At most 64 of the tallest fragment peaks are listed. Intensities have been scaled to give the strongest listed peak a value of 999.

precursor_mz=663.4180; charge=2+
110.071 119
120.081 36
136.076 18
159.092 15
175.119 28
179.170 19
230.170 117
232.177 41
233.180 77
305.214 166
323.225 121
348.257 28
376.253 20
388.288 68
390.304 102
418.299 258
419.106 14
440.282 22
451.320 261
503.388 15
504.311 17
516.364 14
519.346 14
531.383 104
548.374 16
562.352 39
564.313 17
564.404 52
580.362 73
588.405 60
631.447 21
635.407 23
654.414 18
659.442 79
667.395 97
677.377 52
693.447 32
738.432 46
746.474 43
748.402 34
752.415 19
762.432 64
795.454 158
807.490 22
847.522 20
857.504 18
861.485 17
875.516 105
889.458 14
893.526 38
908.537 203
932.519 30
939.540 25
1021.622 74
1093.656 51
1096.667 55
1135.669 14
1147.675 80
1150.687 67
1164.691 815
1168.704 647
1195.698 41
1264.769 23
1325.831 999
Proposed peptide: [+304.2071]-LLGASEK[+304.2071]
Certainty: almost certain
Chemical formula: C47[13C]14H106N10[15N]4O17; Share of listed intensity explained: 48%; Bonds covered: 6 of 6; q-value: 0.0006; From protein: Polynucleotide 5'-hydroxyl-kinase NOL9 (Nol9, A0A8I5YBW7); Residues: 689-695; Protein's organism: Rattus norvegicus; Measured neutral mass: 1324.821 Da
Ion assignments: 1325.831 p; 451.320 y1; 418.299 b1; 908.537 y6; 305.214 whole tag; 795.454 y5; 875.516 b6; 531.383 b2; 390.304 a1; 667.395 y3; 659.442 b4; 580.362 y2; 588.405 b3; 738.432 y4; 746.474 b5; 562.352 y2-H2O; 631.447 a4; 847.522 a6; 857.504 b6-H2O; 654.414 p-H2O++; 503.388 a2

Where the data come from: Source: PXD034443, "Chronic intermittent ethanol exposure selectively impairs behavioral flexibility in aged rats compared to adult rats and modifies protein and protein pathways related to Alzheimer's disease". Species of origin: Rattus norvegicus. The proteins underwent trypsin digestion. Instrument = Q Exactive HF.